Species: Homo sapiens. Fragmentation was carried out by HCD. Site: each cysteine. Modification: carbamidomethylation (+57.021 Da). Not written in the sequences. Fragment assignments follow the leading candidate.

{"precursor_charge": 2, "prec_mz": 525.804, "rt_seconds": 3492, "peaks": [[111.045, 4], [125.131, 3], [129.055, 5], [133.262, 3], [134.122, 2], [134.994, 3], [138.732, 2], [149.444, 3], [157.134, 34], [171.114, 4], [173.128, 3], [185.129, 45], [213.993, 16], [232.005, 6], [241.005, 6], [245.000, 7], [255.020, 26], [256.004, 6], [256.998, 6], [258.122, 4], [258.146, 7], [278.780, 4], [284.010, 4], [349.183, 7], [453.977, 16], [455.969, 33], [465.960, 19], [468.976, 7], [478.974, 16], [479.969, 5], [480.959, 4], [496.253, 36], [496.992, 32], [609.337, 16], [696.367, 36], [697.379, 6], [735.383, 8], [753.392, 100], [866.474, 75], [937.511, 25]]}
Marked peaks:
* 349.183 = y3 +SSR
* 496.253 = y4 +F
* 609.337 = y5 +L
* 696.367 = y6 +S
* 753.392 = y7 +G
* 866.474 = y8 +L
* 937.511 = y9 +A
* 185.129 = b2 +LA
* 735.383 = y7-H2O
* 157.134 = a2
* 171.114 = int(LG)
* 258.146 = int(LGS)
Top hit: LALGSLFSSR
P(correct): 99%
Chemical formula: C47H79N13O14
Source protein: Protein mono-ADP-ribosyltransferase PARP12 (PARP12, Q9H0J9)
Residues: 691-700
Organism: Homo sapiens